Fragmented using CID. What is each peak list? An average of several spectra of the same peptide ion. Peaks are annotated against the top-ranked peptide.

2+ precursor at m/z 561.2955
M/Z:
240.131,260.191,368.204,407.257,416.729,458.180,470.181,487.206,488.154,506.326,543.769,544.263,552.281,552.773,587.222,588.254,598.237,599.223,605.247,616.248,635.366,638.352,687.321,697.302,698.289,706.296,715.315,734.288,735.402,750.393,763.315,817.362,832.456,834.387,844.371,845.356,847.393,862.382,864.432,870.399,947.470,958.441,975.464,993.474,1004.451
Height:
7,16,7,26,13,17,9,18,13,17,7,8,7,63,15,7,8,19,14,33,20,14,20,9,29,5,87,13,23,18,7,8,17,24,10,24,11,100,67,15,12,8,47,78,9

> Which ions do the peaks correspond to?
b7 at 862.382; b6 at 715.315; y8 at 993.474; y7 at 864.432; prec-17^2+ at 552.773; b8 at 975.464; b5 at 616.248; b6-17 at 698.289; y3 at 407.257; b7-17 at 845.356; a7 at 834.387; y5 at 635.366; a6 at 687.321; b5-17 at 599.223; y6 at 750.393; b4 at 487.206; y4 at 506.326; internal NDEV at 458.180; y2 at 260.191; internal ENDE at 488.154; a8 at 947.470; b7-18 at 844.371; b6-18 at 697.302; b4-17 at 470.181; b8-17 at 958.441; b5-18 at 598.237; prec-18^2+ at 552.281; b2-18 at 240.131; a5 at 588.254

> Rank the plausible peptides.
1. KENDEVFIK (confidence 0.99)